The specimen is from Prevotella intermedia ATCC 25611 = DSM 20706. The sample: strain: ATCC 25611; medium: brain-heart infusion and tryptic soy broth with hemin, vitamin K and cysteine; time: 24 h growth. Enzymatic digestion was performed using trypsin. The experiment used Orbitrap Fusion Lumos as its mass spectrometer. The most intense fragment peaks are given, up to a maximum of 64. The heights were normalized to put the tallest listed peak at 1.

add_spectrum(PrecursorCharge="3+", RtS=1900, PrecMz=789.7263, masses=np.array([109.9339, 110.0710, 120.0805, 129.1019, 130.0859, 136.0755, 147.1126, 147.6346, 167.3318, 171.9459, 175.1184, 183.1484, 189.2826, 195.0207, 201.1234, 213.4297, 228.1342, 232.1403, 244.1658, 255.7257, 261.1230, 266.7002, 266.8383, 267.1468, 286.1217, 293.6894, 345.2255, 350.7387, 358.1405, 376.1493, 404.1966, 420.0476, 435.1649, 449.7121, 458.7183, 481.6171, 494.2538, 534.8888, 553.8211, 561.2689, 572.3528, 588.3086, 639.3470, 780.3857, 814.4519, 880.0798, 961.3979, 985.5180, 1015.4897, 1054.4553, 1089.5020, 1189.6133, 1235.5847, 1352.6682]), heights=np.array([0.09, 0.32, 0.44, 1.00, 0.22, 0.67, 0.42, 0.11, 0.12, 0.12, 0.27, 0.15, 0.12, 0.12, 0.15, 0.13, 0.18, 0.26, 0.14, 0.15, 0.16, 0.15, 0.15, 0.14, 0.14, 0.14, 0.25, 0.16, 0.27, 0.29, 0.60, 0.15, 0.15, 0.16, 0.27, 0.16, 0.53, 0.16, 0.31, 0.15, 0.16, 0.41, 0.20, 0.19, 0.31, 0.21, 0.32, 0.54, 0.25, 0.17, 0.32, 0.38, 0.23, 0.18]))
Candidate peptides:
1. SGTNKFHGSVYGFGNNQNLIGR	high
Molecular formula: C103H155N33O32 | Monoisotopic mass: 2366.1516 Da | Matched intensity: 35% | Bond coverage: 10 of 21 | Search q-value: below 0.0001
Assigned peaks: Imm-H at 110.0710; Imm-F at 120.0805; Imm-Y at 136.0755; y1 at 175.1184; y2 at 232.1403; y3 at 345.2255; b9-H2O^2+ at 449.7121; b9^2+ at 458.7183; y5 at 572.3528; y7 at 814.4519; y9 at 985.5180; b10 at 1015.4897; y11 at 1189.6133; b12 at 1235.5847; y12 at 1352.6682